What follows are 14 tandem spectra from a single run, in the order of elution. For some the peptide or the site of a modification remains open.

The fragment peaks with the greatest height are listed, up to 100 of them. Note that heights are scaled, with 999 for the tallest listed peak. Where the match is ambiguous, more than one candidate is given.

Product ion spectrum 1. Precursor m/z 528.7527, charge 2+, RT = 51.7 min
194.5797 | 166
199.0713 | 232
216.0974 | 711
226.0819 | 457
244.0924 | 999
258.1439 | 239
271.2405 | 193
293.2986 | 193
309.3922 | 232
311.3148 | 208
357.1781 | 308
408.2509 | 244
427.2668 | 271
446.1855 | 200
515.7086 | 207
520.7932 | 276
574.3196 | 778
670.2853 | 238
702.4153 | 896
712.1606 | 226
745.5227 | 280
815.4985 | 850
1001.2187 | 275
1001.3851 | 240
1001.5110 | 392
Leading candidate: unassigned

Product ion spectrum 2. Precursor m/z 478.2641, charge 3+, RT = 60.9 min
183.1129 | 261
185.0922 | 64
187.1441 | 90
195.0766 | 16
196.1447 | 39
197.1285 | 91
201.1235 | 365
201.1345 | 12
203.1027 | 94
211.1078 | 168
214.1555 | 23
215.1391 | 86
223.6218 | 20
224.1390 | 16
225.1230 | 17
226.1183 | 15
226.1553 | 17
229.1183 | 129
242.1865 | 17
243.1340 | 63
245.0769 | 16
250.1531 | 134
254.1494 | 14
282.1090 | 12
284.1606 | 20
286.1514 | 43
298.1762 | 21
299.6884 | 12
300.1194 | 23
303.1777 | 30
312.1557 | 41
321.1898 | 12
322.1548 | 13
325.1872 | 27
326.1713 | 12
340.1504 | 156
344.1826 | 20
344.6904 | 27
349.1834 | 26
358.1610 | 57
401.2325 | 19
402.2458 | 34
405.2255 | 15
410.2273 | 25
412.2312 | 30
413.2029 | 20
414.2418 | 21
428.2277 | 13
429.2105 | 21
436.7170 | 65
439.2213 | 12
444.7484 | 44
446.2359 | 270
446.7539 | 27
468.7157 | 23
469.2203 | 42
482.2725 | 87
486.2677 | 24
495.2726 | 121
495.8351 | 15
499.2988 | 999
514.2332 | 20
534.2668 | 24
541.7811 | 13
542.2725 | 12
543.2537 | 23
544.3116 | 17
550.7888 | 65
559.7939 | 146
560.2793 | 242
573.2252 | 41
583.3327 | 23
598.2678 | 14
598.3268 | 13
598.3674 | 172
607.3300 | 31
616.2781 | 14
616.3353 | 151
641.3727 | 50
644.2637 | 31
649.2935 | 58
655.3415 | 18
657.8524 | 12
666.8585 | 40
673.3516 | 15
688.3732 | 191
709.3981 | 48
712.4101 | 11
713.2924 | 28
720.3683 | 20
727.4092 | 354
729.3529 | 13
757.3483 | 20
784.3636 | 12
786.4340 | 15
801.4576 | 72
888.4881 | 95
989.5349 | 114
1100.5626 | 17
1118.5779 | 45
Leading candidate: unidentified

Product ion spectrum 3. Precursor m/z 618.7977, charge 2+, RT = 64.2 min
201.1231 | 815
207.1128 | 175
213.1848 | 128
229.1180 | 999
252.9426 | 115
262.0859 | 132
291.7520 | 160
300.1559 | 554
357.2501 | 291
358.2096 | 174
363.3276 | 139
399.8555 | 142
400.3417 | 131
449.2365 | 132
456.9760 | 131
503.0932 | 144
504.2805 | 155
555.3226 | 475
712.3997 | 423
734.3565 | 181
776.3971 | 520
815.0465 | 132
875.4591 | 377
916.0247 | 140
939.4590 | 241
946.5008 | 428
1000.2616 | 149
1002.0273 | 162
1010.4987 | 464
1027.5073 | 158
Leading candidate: not identified

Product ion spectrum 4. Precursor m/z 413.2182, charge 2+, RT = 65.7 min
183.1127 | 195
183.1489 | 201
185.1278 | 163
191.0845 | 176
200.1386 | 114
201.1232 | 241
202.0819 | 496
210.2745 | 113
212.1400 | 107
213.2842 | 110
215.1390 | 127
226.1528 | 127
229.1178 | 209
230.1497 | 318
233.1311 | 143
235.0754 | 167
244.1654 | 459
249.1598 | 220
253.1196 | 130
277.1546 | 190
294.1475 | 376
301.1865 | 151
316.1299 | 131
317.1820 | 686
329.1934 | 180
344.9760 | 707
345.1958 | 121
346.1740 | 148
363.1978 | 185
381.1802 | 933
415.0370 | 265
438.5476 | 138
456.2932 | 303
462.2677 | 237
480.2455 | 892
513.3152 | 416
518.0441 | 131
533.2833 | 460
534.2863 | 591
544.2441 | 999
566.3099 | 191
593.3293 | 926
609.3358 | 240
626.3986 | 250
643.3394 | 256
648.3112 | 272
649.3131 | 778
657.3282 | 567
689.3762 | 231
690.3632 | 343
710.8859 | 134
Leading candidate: none found

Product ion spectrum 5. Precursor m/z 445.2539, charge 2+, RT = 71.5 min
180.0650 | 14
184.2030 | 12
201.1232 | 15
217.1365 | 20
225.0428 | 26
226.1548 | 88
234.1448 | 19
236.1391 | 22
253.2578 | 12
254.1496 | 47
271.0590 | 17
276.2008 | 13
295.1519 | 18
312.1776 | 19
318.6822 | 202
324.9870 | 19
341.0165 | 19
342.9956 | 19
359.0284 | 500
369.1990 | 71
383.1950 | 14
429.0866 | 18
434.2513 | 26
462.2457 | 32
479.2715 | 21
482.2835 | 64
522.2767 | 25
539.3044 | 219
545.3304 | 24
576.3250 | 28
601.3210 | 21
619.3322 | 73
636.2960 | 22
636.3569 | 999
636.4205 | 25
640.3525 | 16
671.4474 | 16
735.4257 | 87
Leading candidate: unidentified

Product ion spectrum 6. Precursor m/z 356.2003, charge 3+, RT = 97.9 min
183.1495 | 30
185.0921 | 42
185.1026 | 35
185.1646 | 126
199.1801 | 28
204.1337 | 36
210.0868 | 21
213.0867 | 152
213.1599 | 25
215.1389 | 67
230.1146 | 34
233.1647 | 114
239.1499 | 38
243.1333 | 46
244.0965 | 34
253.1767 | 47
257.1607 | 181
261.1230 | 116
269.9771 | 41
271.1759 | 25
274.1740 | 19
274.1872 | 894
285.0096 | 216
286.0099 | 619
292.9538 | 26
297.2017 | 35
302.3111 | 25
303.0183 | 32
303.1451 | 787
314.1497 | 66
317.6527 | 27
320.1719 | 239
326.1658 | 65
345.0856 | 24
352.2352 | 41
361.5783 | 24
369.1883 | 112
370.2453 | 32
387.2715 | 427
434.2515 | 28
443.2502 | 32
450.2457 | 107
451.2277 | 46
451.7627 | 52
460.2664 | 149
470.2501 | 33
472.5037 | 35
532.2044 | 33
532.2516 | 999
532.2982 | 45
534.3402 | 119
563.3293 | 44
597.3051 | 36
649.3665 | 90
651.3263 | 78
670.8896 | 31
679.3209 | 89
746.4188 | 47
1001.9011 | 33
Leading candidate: no confident match

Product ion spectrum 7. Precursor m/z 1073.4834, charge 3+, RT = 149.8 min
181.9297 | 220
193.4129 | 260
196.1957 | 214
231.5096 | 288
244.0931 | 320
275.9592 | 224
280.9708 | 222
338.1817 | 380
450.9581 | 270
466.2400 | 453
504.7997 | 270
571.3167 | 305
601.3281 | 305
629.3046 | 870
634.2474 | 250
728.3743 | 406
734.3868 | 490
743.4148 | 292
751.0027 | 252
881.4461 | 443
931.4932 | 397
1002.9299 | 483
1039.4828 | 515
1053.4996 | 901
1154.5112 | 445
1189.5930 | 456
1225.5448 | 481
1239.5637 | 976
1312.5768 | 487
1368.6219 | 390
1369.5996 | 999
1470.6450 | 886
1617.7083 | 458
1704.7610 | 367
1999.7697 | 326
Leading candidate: no reliable match

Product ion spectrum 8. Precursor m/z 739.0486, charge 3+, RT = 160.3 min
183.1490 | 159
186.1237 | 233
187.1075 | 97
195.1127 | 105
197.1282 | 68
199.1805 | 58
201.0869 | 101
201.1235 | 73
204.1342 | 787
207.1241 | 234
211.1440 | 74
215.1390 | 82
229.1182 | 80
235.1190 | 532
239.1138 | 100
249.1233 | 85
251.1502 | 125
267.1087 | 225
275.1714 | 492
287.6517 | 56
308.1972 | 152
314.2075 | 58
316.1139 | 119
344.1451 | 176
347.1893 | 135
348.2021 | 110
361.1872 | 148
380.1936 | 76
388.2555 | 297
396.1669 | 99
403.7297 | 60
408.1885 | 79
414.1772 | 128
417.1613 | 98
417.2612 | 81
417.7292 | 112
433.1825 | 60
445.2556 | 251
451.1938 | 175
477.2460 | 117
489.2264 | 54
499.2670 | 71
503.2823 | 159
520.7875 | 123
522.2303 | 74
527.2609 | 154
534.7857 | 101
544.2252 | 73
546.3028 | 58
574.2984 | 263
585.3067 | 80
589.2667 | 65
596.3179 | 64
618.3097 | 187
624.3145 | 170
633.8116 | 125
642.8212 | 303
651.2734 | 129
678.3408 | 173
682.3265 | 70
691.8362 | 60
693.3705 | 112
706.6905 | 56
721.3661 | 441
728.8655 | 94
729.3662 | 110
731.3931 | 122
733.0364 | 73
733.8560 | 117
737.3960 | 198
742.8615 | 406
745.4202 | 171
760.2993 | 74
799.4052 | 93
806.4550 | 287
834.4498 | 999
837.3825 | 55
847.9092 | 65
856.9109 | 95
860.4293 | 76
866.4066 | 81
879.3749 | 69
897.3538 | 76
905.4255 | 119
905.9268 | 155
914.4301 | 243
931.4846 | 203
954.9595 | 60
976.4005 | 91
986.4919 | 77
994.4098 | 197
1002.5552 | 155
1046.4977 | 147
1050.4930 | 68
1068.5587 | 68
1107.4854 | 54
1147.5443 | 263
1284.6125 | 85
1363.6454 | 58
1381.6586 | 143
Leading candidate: none found

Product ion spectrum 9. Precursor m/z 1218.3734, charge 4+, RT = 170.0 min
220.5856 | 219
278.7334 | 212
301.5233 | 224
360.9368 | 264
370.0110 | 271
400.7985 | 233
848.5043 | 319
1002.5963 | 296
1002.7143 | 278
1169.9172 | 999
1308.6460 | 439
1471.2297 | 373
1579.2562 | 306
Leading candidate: not identified

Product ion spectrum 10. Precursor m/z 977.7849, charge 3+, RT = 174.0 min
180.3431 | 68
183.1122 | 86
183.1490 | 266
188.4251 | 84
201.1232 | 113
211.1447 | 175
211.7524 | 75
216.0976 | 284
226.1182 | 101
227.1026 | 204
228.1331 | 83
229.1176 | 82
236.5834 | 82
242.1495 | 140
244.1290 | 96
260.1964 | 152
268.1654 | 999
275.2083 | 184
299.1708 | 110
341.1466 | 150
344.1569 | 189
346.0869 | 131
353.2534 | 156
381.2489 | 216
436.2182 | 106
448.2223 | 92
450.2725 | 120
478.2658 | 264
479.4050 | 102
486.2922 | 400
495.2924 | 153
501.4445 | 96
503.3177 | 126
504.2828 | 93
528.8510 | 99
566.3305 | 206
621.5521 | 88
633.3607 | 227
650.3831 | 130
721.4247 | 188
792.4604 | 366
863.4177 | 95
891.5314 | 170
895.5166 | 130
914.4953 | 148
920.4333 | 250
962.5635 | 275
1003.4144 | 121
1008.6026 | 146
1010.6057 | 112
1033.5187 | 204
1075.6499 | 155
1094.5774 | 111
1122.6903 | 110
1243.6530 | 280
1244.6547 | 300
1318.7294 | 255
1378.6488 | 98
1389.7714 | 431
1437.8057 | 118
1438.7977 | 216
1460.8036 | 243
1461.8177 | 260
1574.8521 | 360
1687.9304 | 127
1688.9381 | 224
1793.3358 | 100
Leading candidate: not identified

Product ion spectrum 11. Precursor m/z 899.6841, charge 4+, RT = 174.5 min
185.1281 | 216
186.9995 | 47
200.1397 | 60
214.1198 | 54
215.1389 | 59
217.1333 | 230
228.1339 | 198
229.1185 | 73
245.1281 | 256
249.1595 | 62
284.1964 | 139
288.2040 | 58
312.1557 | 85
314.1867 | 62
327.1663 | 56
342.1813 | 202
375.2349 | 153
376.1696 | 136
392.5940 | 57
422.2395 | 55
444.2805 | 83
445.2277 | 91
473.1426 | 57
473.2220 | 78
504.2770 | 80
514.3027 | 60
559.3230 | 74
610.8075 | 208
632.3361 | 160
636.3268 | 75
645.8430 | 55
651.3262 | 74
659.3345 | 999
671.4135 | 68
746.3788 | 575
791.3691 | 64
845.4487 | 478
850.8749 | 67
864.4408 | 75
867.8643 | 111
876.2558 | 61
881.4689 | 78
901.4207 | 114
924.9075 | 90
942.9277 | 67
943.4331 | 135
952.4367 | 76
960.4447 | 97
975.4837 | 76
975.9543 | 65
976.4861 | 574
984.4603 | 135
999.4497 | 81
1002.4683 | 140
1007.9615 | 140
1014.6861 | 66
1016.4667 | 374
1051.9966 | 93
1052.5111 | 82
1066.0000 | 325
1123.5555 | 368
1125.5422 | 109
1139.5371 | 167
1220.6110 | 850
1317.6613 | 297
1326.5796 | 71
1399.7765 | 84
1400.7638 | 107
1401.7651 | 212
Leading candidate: unassigned
Some peaks fit a peptide that may have been co-isolated: ALINFM[+15.9949]LDTHSANHGYTEVFPPFMVNQESLR [z=4] - 185.1281 b2, 288.2040 y2, 375.2349 y3, 504.2770 y4, 559.3230 b5, 632.3361 y5, 746.3788 y6, 845.4487 y7, 976.4861 y8, 1123.5555 y9, 1220.6110 y10, 1317.6613 y11

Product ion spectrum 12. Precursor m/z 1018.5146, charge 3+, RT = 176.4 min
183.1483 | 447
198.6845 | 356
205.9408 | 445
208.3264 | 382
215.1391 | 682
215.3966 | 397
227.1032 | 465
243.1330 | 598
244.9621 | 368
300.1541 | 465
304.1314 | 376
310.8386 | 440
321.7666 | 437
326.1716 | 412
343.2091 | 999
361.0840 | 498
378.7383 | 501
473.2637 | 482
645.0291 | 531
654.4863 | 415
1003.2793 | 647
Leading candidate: no reliable match

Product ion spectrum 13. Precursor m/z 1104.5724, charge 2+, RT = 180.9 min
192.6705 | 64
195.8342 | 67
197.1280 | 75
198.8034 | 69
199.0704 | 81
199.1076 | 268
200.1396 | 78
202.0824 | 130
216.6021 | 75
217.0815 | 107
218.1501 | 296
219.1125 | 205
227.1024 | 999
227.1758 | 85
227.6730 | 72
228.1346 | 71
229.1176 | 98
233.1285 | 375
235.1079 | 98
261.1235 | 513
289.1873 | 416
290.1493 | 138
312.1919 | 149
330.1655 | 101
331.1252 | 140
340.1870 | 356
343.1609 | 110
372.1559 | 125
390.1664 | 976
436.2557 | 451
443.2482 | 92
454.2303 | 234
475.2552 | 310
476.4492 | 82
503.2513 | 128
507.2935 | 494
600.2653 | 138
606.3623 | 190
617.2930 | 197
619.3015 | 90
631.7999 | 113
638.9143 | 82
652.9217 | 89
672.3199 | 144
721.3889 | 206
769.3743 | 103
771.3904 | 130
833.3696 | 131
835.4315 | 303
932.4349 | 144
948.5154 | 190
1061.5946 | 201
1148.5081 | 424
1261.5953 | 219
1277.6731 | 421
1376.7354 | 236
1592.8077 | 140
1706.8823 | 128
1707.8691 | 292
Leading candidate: no confident match
Some peaks fit a peptide that may have been co-isolated: YPEINSEVTDLLNDVAFAAK [z=2] - 218.1501 y2, 261.1235 b2, 289.1873 y3, 390.1664 b3, 436.2557 y4, 503.2513 b4, 507.2935 y5, 606.3623 y6, 617.2930 b5, 721.3889 y7, 833.3696 b7, 835.4315 y8, 932.4349 b8, 948.5154 y9, 1061.5946 y10, 1148.5081 b10, 1261.5953 b11, 1277.6731 y12, 1376.7354 y13, 1592.8077 y15

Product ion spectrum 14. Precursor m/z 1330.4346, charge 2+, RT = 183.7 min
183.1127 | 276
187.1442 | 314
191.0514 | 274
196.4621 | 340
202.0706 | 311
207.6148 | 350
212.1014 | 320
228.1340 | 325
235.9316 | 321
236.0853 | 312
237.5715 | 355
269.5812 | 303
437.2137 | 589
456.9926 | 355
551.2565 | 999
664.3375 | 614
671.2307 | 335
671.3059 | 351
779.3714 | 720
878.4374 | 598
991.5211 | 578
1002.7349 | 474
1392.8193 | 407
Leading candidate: no peptide assigned

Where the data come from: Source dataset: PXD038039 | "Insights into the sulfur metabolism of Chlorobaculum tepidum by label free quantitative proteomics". The specimen is from Chlorobaculum tepidum TLS. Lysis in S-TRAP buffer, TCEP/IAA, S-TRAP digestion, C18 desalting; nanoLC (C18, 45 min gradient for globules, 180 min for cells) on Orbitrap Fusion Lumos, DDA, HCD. Conditions of this sample: material: whole cell lysate; time: 40 hours post incubation. Protease for the digest: trypsin. Fragmentation: HCD.